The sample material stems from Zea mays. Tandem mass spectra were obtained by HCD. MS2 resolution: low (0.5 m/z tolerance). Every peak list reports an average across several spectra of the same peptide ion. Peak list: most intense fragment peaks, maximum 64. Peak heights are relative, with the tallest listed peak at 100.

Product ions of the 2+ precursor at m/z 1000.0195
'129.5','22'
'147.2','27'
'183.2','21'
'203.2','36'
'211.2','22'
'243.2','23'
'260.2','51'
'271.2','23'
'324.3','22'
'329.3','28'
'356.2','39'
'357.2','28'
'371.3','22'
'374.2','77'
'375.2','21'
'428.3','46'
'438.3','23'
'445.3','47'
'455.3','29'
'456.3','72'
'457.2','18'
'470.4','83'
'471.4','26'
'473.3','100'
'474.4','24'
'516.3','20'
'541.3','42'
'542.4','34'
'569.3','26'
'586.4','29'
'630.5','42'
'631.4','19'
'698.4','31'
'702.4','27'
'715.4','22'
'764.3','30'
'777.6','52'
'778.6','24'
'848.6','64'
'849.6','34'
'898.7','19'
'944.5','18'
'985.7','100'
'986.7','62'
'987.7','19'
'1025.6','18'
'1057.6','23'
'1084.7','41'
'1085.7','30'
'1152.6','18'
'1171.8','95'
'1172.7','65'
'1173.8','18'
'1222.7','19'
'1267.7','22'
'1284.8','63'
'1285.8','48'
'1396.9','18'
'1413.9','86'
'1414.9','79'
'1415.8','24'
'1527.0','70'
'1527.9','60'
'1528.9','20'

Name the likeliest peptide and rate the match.
SDGNVIELSVHAFC(+57.02)PLLK, probability 99%

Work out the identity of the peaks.
m/z 147.2: y(1)
m/z 203.2: b(2)
m/z 243.2: y(2)-NH3 or b(3)-NH3
m/z 260.2: b(3) or y(2)
m/z 356.2: b(4)-H2O
m/z 374.2: b(4)
m/z 375.2: b(4) isotope
m/z 445.3: a(5)
m/z 455.3: b(5)-H2O
m/z 456.3: b(5)-NH3
m/z 457.2: b(5)-NH3 isotope
m/z 470.4: y(4)
m/z 471.4: y(4) isotope
m/z 473.3: b(5)
m/z 474.4: b(5) isotope
m/z 569.3: b(6)-NH3
m/z 586.4: b(6)
m/z 630.5: y(5)
m/z 631.4: y(5) isotope
m/z 698.4: b(7)-NH3
m/z 715.4: b(7)
m/z 764.3: y(13) 2+
m/z 777.6: y(6)
m/z 778.6: y(6) isotope
m/z 848.6: y(7)
m/z 849.6: y(7) isotope
m/z 985.7: y(8)
m/z 986.7: y(8) isotope
m/z 1084.7: y(9)
m/z 1085.7: y(9) isotope
m/z 1171.8: y(10)
m/z 1172.7: y(10) isotope
m/z 1222.7: b(12)
m/z 1267.7: y(11)-NH3
m/z 1284.8: y(11)
m/z 1285.8: y(11) isotope
m/z 1396.9: y(12)-NH3
m/z 1413.9: y(12)
m/z 1414.9: y(12) isotope
m/z 1527.0: y(13)
m/z 1527.9: y(13) isotope